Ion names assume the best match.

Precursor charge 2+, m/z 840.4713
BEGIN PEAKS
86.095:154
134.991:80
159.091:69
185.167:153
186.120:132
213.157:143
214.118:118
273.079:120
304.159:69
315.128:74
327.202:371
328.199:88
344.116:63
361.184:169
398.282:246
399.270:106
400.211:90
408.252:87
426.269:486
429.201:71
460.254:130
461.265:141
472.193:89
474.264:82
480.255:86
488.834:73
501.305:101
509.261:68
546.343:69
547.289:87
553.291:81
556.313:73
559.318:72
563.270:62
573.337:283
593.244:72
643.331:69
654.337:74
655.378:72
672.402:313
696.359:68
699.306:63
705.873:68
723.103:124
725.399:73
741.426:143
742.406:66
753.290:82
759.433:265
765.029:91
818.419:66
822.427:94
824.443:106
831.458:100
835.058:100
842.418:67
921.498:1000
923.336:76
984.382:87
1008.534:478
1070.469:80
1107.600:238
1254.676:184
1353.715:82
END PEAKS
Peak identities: y5+ at 501.31; y8+ +PPE at 824.44; y9+ +P at 921.50; y9++ at 461.27; y10+ +S at 1008.53; y11+ +V at 1107.60; y12+ +F at 1254.68; y13+ +V at 1353.72; b2+ +LV at 213.16; b3+ +N at 327.20; b4+ +V at 426.27; b5+ +F at 573.34; b6+ +V at 672.40; b7+ +S at 759.43; y14-H2O++ at 725.40; b5-NH3+ at 556.31; b6-NH3+ at 655.38; b7-H2O+ at 741.43; b7-NH3+ at 742.41; a2+ at 185.17; parent-H2O++ at 831.46; int. VN at 214.12; int. NVF at 361.18; int. VNVF at 460.25; L/I immonium at 86.10
Possible identities:
* LVNVFVSPPPEPVTGK (near certain, 99%)
Modified residues: none; Formula: C79H126N18O22; Explained intensity: 62%; Backbone bonds with an ion: 8 of 15; Taxon: Haloferax mediterranei; Observed mass: 1678.928 Da

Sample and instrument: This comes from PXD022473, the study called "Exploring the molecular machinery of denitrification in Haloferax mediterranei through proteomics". Species: Haloferax mediterranei ATCC 33500. Conditions of this sample: strain: R-4 (ATCC 33500); material: membrane fraction (detergent micelles); genotype: wild type; treatment: anaerobic with 50 mM nitrate (denitrifying); time: 6 days anaerobic incubation; medium: 20% salt water with 0.5% yeast extract; extract: Triton X-100 solubilised membrane proteins; method: reversed-phase peptide LC, positive ESI QTOF, Auto MS/MS. Proteins were digested with trypsin. Precursors were fragmented using CID.